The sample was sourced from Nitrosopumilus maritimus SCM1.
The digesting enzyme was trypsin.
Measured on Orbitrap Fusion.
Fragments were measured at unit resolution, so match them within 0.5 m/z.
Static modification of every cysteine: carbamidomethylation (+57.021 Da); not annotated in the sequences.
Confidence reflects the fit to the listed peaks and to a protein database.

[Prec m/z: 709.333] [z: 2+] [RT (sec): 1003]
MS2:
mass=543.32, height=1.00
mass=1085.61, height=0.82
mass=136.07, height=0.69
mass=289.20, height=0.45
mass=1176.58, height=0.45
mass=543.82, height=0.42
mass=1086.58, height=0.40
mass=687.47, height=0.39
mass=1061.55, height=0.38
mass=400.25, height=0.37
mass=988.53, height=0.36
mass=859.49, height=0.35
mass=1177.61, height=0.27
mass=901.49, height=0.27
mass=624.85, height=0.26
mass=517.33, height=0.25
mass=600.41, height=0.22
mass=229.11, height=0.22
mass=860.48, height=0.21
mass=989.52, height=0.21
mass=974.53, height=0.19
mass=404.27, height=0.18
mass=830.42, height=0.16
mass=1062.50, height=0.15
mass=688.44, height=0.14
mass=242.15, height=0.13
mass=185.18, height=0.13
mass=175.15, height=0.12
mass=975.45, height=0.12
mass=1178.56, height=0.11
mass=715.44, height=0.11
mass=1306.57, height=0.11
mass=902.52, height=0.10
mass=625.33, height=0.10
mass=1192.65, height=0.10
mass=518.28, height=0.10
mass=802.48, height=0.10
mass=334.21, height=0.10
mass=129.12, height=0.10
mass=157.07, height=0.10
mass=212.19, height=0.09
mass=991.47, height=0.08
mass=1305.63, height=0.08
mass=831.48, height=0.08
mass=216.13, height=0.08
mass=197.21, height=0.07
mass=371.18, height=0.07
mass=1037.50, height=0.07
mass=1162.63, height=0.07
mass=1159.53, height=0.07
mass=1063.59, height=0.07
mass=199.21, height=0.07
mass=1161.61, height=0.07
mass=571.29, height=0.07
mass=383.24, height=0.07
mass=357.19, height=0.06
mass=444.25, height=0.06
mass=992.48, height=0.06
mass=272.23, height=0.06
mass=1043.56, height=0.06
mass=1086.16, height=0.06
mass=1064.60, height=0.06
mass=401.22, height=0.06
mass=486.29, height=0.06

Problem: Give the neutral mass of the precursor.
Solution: Take the m/z, subtract 1.00728, multiply what remains by 2, and you get 1416.651 Da.

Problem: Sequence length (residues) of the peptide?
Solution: Number of residues: 14.

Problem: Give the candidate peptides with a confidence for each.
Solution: GAIDSDGDGIIDNR (confidence 0.99)

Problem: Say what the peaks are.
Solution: 129.12: b2, 157.07: y1-H2O, 175.15: y1, 242.15: b3, 272.23: y2-NH3, 289.20: y2, 357.19: b4, 404.27: y3, 444.25: b5, 517.33: y4, 518.28: y4 isotope, 687.47: y6, 688.44: y6 isotope, 802.48: y7, 859.49: y8, 860.48: y8 isotope, 901.49: b10, 902.52: b10 isotope, 974.53: y9, 975.45: y9 isotope, 1043.56: y10-H2O, 1061.55: y10, 1062.50: y10 isotope, 1159.53: y11-NH3, 1176.58: y11, 1177.61: y11 isotope

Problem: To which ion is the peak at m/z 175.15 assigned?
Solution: The ion y1 accounts for m/z 175.15: the last residue (R), charge 1+.

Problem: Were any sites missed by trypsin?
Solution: None present.

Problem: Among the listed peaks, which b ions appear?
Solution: b2, b3, b4, b5 and b10.